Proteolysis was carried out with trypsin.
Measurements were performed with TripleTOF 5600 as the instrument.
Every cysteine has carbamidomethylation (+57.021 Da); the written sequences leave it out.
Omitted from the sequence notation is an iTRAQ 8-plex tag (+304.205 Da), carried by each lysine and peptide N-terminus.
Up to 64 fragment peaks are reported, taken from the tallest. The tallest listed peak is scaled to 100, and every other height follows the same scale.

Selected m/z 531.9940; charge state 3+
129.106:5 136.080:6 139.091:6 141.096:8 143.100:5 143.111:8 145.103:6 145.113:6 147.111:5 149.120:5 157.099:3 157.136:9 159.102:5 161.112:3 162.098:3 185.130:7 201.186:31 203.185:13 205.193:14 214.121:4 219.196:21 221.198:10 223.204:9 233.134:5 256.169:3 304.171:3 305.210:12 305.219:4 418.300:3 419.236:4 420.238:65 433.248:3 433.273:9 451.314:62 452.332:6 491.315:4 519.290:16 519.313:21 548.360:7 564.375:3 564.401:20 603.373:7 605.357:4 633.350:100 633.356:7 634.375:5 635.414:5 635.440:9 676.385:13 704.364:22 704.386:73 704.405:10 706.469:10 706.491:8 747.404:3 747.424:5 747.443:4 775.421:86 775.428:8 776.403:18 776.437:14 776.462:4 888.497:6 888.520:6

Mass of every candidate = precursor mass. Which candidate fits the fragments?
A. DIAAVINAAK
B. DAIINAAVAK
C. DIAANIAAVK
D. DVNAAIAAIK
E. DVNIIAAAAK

Choice D (DVNAAIAAIK).

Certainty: 0.99
Identified fragments: {"305.210": "cleaved tag", "420.238": "b1", "451.314": "y1", "491.315": "a2", "519.313": "b2", "564.401": "y2", "605.357": "a3", "633.350": "b3", "635.440": "y3", "704.386": "b4", "706.469": "y4", "747.424": "a5", "775.428": "b5", "888.520": "b6"}